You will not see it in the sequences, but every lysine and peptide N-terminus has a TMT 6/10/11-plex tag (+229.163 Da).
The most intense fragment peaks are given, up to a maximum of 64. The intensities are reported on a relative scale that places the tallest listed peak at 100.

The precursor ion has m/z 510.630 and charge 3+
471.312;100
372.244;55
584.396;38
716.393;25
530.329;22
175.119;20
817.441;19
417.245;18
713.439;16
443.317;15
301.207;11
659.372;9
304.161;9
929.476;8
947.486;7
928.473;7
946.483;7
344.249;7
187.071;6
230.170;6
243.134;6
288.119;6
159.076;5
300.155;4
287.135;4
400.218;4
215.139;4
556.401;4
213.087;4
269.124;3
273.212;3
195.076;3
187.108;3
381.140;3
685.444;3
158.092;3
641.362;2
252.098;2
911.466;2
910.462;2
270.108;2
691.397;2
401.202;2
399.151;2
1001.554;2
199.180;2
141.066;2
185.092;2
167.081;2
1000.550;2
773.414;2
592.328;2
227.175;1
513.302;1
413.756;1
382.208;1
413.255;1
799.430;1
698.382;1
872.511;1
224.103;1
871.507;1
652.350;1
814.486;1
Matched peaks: y1 +R = 175.119; y2 +E = 304.161; y3 +L = 417.245; y4 +L = 530.329; y5 +E = 659.372; y6 +G = 716.393; y7 +T = 817.441; y8 +E = 946.483; b1 +A = 301.207; b2 +A = 372.244; b3 +V = 471.312; b4 +I = 584.396; b5 +E = 713.439; b6 +T = 814.486; b7 +G = 871.507; b8 +E = 1000.550; y1-NH3 = 158.092; y2-NH3 = 287.135; y3-NH3 = 400.218; y4-NH3 = 513.302; y5-H2O = 641.362; y6-H2O = 698.382; y7-H2O = 799.430; y8-H2O = 928.473; a1 = 273.212; a2 = 344.249; a3 = 443.317; a4 = 556.401; a5 = 685.444; int(TG-H2O) = 141.066; int(TG) = 159.076; int(GE) = 187.071; int(LL-CO) = 199.180; int(IE-CO) = 215.139; int(LL) = 227.175; int(IE) = 243.134; int(ETG-H2O) = 270.108; int(ETG) = 288.119; int(GEL) = 300.155; int(IETG) = 401.202; intact tag = 230.170; b7+i = 872.511; y8-H2O+i = 929.476; y8+i = 947.486; b8+i = 1001.554
Proposed peptide: AAVIETGELLER - 99%
Mods: only the fixed ones
Elemental formula: C64[13C]4H117N16[15N]O22
Calculated monoisotopic mass: 1528.8664 Da
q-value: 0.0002

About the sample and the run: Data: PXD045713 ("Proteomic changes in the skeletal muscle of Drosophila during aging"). The sample was obtained from Drosophila melanogaster. Sample details: run type: fraction series; strain: w1118; material: thorax (skeletal muscle), male; mixed conditions: age 1 week and 8 weeks; fraction: 10. The peptides come from proteins digested with trypsin. Setup: Orbitrap Fusion, HCD.